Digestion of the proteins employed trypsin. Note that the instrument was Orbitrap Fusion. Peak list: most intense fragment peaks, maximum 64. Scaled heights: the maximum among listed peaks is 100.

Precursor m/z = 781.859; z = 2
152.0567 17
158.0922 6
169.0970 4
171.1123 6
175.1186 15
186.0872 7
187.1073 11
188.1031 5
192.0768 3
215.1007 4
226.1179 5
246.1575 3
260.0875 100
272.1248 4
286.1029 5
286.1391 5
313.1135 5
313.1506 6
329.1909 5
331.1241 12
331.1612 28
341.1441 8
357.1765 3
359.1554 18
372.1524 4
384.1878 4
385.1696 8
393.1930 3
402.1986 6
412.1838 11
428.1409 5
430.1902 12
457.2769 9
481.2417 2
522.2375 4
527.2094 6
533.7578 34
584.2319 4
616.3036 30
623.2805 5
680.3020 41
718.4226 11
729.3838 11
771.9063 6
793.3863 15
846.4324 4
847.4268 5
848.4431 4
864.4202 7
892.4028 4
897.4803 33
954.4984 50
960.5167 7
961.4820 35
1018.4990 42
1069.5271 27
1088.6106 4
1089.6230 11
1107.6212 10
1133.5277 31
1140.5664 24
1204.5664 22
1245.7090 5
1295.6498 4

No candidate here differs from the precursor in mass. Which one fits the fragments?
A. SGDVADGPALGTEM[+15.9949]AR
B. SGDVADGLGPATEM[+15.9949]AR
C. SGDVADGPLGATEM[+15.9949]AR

Option: A; peptide: SGDVADGPALGTEM[+15.9949]AR.

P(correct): 99%
Assignments:
  260.0875 b3
  954.4984 y10-CH4SO
  1018.4990 y10
  680.3020 y6
  961.4820 y9
  897.4803 y9-CH4SO
  1133.5277 y11
  616.3036 y6-CH4SO
  331.1612 a4
  1069.5271 y11-CH4SO
  1140.5664 y12-CH4SO
  1204.5664 y12
  359.1554 b4
  793.3863 y7
  175.1186 y1
  430.1902 b5
  729.3838 y7-CH4SO
  412.1838 b5-H2O
  187.1073 internal DV-CO
  341.1441 b4-H2O
  864.4202 y8
  527.2094 b6-H2O
  402.1986 a5
  171.1123 internal VA
  158.0922 y1-NH3
  226.1179 internal GPA
  623.2805 y5
  286.1391 internal DVA
  329.1909 y3-CH4SO
  584.2319 b7-H2O
  272.1248 internal GDV
  169.0970 internal PA
  522.2375 y4
  215.1007 internal DV
  246.1575 y2
  393.1930 y3
  481.2417 y9++